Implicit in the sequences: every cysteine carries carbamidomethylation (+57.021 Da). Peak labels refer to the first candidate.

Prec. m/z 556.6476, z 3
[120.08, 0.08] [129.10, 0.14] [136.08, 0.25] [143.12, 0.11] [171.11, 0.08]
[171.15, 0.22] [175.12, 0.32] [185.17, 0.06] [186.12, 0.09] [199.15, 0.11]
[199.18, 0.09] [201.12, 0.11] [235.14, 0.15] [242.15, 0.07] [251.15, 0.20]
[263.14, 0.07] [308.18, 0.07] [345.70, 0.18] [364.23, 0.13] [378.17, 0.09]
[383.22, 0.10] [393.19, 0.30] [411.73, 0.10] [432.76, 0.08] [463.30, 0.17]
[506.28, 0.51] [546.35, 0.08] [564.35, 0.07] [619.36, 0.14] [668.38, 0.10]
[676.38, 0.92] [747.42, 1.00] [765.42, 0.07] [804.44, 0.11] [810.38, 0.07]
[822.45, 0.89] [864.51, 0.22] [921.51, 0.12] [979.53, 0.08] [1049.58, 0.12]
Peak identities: 175.12 y1; 393.19 y3; 506.28 y4; 619.36 y5; 676.38 y6; 747.42 y7; 251.15 b2; 364.23 b3; 463.30 b4; 564.35 b5; 765.42 b8; 383.22 b8(2+); 822.45 b9; 411.73 b9(2+); 921.51 b10; 1049.58 b12; 546.35 b5-18; 345.70 b7-18(2+); 804.44 b9-18; 143.12 internal VA-28; 171.11 internal VA; 201.12 internal VT; 242.15 internal AGI
First choice: HLIVTSGGGVAGILSMR
Posterior probability: 0.99
Modified residues: none | Chemical formula: C72H126N22O21S | Cleavages seen: 12 of 16 | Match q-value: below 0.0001 | Protein match: CBS domain-containing protein (FRAAL5840, Q0RDJ7) | Observed mass: 1666.921 Da

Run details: The origin of the sample is Frankia alni ACN14a. The sample: strain: ACN14a. Enzymatic digestion was performed using trypsin. Mass spectrometer: Q Exactive.